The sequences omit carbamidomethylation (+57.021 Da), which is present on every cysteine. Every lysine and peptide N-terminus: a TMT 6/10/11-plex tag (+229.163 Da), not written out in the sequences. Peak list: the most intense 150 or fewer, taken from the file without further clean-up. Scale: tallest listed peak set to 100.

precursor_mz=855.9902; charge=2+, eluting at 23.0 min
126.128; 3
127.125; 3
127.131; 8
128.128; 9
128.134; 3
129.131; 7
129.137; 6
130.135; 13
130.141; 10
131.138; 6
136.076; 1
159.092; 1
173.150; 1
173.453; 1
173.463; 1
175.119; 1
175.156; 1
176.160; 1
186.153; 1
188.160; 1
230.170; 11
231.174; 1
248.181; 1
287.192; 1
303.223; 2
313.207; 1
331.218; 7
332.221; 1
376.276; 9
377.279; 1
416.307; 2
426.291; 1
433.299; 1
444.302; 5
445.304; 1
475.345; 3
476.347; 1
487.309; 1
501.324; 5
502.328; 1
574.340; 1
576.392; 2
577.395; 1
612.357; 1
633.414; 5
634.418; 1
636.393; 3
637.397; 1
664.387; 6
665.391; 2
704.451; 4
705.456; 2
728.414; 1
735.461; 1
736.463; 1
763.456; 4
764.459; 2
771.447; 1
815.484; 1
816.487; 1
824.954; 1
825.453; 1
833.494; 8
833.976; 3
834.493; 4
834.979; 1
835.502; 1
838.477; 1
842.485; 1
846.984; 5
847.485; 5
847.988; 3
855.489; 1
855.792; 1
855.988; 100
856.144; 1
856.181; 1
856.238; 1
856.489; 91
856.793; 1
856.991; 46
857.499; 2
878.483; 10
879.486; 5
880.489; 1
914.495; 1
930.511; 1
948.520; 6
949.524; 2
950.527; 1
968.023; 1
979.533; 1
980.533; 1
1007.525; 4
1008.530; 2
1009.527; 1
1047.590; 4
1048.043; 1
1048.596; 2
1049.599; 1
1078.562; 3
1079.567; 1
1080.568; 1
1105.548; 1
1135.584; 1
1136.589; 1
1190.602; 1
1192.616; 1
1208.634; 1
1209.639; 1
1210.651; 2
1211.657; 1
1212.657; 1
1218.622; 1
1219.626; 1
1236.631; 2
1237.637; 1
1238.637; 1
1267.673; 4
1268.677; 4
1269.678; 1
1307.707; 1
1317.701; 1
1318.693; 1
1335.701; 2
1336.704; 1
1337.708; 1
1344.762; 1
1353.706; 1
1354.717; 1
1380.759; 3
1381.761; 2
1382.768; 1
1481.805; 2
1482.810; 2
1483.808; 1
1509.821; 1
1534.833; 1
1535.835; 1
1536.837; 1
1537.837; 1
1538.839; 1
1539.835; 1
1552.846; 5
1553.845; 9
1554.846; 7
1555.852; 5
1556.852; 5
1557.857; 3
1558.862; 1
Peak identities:
  126.128 reporter ion
  127.125 reporter ion
  127.131 reporter ion
  128.128 reporter ion
  128.134 reporter ion
  129.131 reporter ion
  129.137 reporter ion
  130.135 reporter ion
  130.141 reporter ion
  131.138 reporter ion
  136.076 Imm-Y
  230.170 whole tag
  231.174 whole tag 13C
  303.223 a1
  331.218 b1
  332.221 b1 13C
  376.276 y1
  377.279 y1 13C
  416.307 a2
  426.291 b2-H2O
  444.302 b2
  445.304 b2 13C
  475.345 y2
  476.347 y2 13C
  501.324 b3
  502.328 b3 13C
  576.392 y3
  577.395 y3 13C
  633.414 y4
  634.418 y4 13C
  636.393 a4
  637.397 a4 13C
  664.387 b4
  665.391 b4 13C
  704.451 y5
  705.456 y5 13C
  735.461 a5
  736.463 a5 13C
  763.456 b5
  764.459 b5 13C
  815.484 y6-H2O
  816.487 y6-H2O 13C
  833.494 y6
  834.493 y6 13C
  835.502 y6 13C2
  846.984 precursor-H2O++
  847.485 precursor-H2O++ 13C
  847.988 precursor-H2O++ 13C2
  855.988 precursor++
  878.483 b6
  879.486 b6 13C
  880.489 b6 13C2
  930.511 y7-H2O
  948.520 y7
  949.524 y7 13C
  950.527 y7 13C2
  979.533 a7
  980.533 a7 13C
  1007.525 b7
  1008.530 b7 13C
  1009.527 b7 13C2
  1047.590 y8
  1048.596 y8 13C
  1049.599 y8 13C2
  1078.562 b8
  1079.567 b8 13C
  1080.568 b8 13C2
  1135.584 b9
  1136.589 b9 13C
  1208.634 a10
  1209.639 a10 13C
  1210.651 y9
  1211.657 y9 13C
  1212.657 y9 13C2
  1218.622 b10-H2O
  1219.626 b10-H2O 13C
  1236.631 b10
  1237.637 b10 13C
  1238.637 b10 13C2
  1267.673 y10
  1268.677 y10 13C
  1269.678 y10 13C2
  1307.707 a11
  1317.701 b11-H2O
  1318.693 b11-H2O 13C
  1335.701 b11
  1336.704 b11 13C
  1337.708 b11 13C2
  1380.759 y11
  1381.761 y11 13C
  1382.768 y11 13C2
Peptide call: TLGYVDEAGTVK, probability 0.99
Mods: only the fixed ones | Molecular formula: C71[13C]8H129N15[15N]2O24 | Calculated mass: 1709.9605 Da | Error: +3.1 ppm | Intensity explained: 63% | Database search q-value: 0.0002 | Organism: Homo sapiens

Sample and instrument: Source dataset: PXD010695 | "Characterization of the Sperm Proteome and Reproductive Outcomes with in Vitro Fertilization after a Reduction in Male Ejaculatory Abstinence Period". Taxon: Homo sapiens. Sample conditions: material: sperm from semen; clinical group: normal. Digestion: trypsin. Mass spectrometer: Orbitrap Fusion. Fragmentation method: HCD.